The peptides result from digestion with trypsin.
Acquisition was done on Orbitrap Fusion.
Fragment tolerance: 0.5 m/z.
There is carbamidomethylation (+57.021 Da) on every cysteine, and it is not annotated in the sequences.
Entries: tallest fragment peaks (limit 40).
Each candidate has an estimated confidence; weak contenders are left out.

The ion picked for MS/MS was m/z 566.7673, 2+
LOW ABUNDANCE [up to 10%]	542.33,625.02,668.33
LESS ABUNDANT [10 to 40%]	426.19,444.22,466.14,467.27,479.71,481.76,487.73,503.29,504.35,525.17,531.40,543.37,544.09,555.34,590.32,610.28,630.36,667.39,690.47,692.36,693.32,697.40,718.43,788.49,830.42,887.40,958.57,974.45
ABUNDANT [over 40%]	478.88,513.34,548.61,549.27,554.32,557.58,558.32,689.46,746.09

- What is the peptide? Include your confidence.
  ASSGYISYER (prob. 0.99)

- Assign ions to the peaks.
  y7^2+ (444.22) | b5 (466.14) | y3 (467.27) | y8^2+ (487.73) | y9^2+ (531.40) | y4 (554.32) | y4 iso1 (555.34) | precursor-H2O^2+ (557.58) | y5 (667.39) | y5 iso1 (668.33) | y6 (830.42) | y7 (887.40) | b9 (958.57) | y8 (974.45)